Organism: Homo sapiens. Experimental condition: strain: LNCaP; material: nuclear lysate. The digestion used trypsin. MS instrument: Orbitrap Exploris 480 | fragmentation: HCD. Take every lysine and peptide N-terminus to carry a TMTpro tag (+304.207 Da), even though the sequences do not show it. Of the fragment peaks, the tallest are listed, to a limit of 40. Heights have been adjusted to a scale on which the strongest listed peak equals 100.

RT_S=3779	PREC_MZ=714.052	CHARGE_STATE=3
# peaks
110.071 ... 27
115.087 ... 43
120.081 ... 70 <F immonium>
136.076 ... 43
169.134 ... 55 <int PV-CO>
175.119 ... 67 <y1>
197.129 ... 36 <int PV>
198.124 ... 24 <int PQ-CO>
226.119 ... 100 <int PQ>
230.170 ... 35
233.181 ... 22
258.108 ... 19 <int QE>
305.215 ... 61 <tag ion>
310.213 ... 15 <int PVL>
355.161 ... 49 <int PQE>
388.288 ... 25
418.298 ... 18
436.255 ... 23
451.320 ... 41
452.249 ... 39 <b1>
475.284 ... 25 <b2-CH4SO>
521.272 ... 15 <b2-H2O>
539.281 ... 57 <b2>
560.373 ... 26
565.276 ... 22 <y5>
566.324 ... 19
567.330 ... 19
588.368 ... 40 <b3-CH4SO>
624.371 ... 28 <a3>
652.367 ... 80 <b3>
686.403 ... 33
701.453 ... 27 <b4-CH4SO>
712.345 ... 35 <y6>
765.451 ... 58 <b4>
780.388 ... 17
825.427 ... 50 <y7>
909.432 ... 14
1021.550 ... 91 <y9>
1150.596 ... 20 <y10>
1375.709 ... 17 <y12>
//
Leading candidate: M(ox)SIIPQEPVLFTGTMR
Conf.: 0.99
Modifications: oxidation on M1; Formula: C89[13C]7H159N21[15N]2O27S2; Calculated monoisotopic mass: 2139.1393 Da; Bonds covered: 10 of 15; Species: Homo sapiens; Residues the ladder does not order: P5-Q6, P8-V9, T12-M15